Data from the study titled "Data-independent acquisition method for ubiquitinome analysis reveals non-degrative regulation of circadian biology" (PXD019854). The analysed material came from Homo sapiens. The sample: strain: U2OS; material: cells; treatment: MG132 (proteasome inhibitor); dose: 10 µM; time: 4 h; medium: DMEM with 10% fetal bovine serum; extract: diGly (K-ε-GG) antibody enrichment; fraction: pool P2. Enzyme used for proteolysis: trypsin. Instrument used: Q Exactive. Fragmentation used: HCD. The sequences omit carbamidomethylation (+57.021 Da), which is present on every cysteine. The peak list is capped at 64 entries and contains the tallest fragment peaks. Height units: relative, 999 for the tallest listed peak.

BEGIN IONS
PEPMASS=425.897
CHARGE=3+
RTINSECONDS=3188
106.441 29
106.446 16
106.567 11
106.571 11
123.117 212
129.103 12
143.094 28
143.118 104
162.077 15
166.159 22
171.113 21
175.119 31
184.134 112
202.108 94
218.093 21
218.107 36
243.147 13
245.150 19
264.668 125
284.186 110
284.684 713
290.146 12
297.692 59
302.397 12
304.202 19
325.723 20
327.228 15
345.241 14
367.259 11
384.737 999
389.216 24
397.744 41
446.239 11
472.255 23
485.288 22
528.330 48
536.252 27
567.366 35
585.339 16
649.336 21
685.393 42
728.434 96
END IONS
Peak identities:
143.12	a2
175.12	y1
536.25	y4
389.22	y3
472.26	y4-CH4SO
649.34	y5
171.11	b2
585.34	y5-CH4SO
290.15	y2
446.24	y6²⁺
Putative IDs:
1. GLVDK[+114.0429]IM[+15.9949]VDR, strong
Theoretical neutral mass: 1274.6653 Da
Explained intensity: 9%
Backbone bonds with an ion: 7 of 9
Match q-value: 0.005
Taxon: Homo sapiens
Measured neutral mass: 1274.669 Da
Order not fixed by the main ion series: G1-L2, V3-D4